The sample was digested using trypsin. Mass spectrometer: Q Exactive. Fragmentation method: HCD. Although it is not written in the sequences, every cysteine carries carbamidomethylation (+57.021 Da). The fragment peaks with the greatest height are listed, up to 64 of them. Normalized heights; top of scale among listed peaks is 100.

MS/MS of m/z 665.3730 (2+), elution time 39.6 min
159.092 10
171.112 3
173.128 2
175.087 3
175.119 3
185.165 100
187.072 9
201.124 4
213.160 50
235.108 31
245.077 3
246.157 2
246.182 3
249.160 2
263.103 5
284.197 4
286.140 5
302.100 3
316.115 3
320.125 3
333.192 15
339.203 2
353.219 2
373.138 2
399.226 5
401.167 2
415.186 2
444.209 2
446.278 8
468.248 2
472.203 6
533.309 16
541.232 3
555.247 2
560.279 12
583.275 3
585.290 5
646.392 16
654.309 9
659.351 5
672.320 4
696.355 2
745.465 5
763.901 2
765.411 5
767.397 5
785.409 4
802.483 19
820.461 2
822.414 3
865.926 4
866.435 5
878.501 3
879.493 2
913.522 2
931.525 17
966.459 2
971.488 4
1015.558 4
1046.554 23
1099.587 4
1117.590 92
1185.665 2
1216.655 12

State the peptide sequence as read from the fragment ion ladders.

The precursor sits at m/z 665.3730 with charge 2+, so the neutral mass is 1328.731 Da.

y series, read from the C-terminus, starting from water plus a proton (19.018):
y2 333.192: +314.174 = possibly K + W
y3 446.278: +113.086 = L/I
y4 533.309: +87.031 = S
y5 646.392: +113.083 = L/I
y6 745.465: +99.073 = V
y7 802.483: +57.018 = G
y8 931.525: +129.042 = E
y9 1046.554: +115.029 = D
y10 1117.590: +71.036 = A
y11 1216.655: +99.065 = V
From: last y ion; to: whole peptide (MH+); difference: 113.08 = L/I

Reading the b ions from the N-terminus, with a proton (1.007) as the start:
b2 213.160: +212.153 = possibly L/I + V
b3 284.197: +71.037 = A
b4 399.226: +115.029 = D
b ion 585.290: +186.064 = possibly W, or A + D, or E + G

Together the steps give LVADEGVLSL[314.174], with each open stretch written as its mass. Each L may be isoleucine.

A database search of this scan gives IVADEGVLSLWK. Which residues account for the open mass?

WK accounts for the 314.174 gap (calc. 314.174).
Its calculated mass is 1328.734 Da, and the precursor gives 1328.731.

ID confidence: 99%
Explained peaks: 159.092 = imm W | 171.112 = internal-VA | 173.128 = internal-LS-CO | 185.165 = a2 | 187.072 = internal-AD | 201.124 = internal-LS | 213.160 = b2 | 245.077 = internal-DE | 284.197 = b3 | 286.140 = internal-VAD | 302.100 = internal-DEG | 316.115 = internal-ADE | 333.192 = y2 | 373.138 = internal-ADEG | 399.226 = b4 | 401.167 = internal-DEGV | 415.186 = internal-VADE | 446.278 = y3 | 533.309 = y4 | 585.290 = b6 | 646.392 = y5 | 745.465 = y6 | 802.483 = y7 | 913.522 = y8-H2O | 931.525 = y8 | 1046.554 = y9 | 1099.587 = y10-H2O | 1117.590 = y10 | 1216.655 = y11